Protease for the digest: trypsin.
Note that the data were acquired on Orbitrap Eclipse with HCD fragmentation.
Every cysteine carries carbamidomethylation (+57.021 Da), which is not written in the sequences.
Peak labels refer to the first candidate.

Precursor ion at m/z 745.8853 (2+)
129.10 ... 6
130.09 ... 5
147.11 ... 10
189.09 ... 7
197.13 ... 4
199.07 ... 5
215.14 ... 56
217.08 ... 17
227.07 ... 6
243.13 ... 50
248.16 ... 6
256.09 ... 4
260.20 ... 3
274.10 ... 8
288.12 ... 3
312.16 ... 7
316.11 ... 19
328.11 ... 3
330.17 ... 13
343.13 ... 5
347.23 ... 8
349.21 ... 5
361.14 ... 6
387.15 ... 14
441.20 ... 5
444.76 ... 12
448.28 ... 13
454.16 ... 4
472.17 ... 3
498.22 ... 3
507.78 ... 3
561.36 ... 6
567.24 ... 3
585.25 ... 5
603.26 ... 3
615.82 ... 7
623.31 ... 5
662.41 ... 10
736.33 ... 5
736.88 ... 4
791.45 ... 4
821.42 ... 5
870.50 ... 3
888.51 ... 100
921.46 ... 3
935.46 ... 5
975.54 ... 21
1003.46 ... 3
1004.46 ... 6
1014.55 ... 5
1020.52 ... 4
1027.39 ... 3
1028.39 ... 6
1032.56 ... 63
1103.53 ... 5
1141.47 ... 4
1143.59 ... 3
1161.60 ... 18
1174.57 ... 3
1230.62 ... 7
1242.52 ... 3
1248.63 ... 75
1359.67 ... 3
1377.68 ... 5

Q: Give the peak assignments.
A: y1 = 147.11, y2 = 260.20, y3 = 347.23, y4 = 448.28, y5 = 561.36, y6 = 662.41, y7 = 791.45, y8 = 888.51, y8(2+) = 444.76, y9 = 975.54, y10 = 1032.56, y11 = 1161.60, y12 = 1248.63, y13 = 1377.68, b2 = 243.13, b3 = 330.17, b6 = 603.26, y1-H2O = 129.10, y1-NH3 = 130.09, y8-H2O = 870.50, y10-H2O = 1014.55, y10-H2O(2+) = 507.78, y11-H2O = 1143.59, y12-H2O = 1230.62, y12-H2O(2+) = 615.82, y13-H2O = 1359.67, b3-H2O = 312.16, b4-H2O = 441.20, b5-H2O = 498.22, b6-H2O = 585.25, a2 = 215.14, precursor-H2O(2+) = 736.88, internal TS = 189.09, internal ES-H2O = 199.07, internal ES = 217.08, internal SEG-H2O = 256.09, internal SEG = 274.10, internal SEGS = 361.14

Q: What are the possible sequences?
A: LESEGSPETLTSLK (confident)

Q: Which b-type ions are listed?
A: b2, b3 and b6.

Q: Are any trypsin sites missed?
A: There are none.